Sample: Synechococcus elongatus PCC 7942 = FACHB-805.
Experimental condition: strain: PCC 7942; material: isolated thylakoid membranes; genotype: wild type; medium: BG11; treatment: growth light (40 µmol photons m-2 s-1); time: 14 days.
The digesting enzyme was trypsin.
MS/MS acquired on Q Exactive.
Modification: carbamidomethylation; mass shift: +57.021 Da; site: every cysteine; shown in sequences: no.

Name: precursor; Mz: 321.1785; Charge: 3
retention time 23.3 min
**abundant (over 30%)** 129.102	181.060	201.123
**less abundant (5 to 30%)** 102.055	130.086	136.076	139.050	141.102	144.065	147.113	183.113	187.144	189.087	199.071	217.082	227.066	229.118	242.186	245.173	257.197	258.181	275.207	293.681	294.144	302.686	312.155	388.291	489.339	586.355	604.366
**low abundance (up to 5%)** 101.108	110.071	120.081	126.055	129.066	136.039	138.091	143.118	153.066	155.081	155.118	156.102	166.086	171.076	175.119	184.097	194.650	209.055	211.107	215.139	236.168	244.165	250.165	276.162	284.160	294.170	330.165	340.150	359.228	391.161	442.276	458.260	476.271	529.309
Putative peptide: EDLDTLKK (99%)
Chemical formula: C41H72N10O16
Theoretical neutral mass: 960.5128 Da
Explained intensity: 52%
Measured neutral mass: 960.514 Da
Stretches of unproven order: E1-D2
Assignments:
* 129.102 = y1-H2O+
* 604.366 = y5+
* 275.207 = y2+
* 147.113 = y1+
* 489.339 = y4+
* 130.086 = y1-NH3+
* 302.686 = y5++
* 388.291 = y3+
* 245.173 = y4++
* 102.055 = a1+
* 217.082 = a2+
* 227.066 = b2-H2O+
* 257.197 = y2-H2O+
* 258.181 = y2-NH3+
* 293.681 = y5-H2O++
* 586.355 = y5-H2O+
* 359.228 = y6++
* 101.108 = imm(K)
* 236.168 = y4-H2O++
* 294.170 = y5-NH3++
* 330.165 = a3+
* 340.150 = b3-H2O+
* 194.650 = y3++
* 458.260 = int DTLK